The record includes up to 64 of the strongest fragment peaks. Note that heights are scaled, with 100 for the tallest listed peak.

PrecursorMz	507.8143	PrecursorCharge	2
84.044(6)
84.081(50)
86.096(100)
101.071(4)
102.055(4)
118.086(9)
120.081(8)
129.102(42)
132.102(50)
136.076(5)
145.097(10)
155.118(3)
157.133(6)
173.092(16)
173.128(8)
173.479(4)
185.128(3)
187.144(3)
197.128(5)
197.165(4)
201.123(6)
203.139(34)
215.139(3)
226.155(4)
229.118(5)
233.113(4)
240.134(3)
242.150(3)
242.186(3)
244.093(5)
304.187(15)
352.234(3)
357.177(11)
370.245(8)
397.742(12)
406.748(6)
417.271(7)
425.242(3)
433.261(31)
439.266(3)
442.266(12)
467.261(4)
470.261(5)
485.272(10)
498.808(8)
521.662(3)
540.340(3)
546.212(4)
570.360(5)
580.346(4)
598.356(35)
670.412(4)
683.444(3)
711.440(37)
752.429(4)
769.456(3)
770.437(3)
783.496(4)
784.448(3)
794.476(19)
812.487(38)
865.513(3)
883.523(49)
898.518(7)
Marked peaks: 132.102 = y(1), 203.139 = y(2), 304.187 = y(3), 417.271 = y(4), 242.186 = b(2), 370.245 = b(3), 485.272 = b(4), 598.356 = b(5), 711.440 = b(6), 812.487 = b(7), 406.748 = b(7)²⁺, 883.523 = b(8), 442.266 = b(8)²⁺, 185.128 = y(2)-H2O, 352.234 = b(3)-H2O, 467.261 = b(4)-H2O, 580.346 = b(5)-H2O, 794.476 = b(7)-H2O, 397.742 = b(7)-H2O²⁺, 865.513 = b(8)-H2O, 433.261 = b(8)-H2O²⁺, 570.360 = a(5), 683.444 = a(6), 498.808 = parent-H2O²⁺, 145.097 = int. TA-CO, 173.092 = int. TA, 187.144 = int. IT-CO, 197.128 = int. IT-H2O, 201.123 = int. DI-CO, 215.139 = int. IT, 229.118 = int. DI, 242.150 = int. LQ, 244.093 = int. QD, 357.177 = int. LQD, 470.261 = int. LQDI, 84.044 = immonium Q-NH3, 84.081 = immonium K-NH3, 86.096 = immonium L/I, 101.071 = immonium Q
Interpretation: KLQDIITAL
Probability: 99%
Theoretical neutral mass: 1013.6121 Da
Mass error: +1.9 ppm
Share of listed intensity explained: 81%
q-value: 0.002
Measured neutral mass: 1013.614 Da
Order taken from the database: K1-L2

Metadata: The material is from Homo sapiens. The sample: run type: fraction series; strain: SK-N-MC expressing HLA-A*02:01; material: cells; health: Ewing sarcoma; treatment: interferon gamma; dose: 100 IU/mL; time: 24 h; extract: HLA class I peptides (bb7.2 immunoprecipitation); fraction: 8. No digest: the peptides were measured without adding a protease. Acquisition details: instrument Orbitrap Fusion, fragmentation HCD.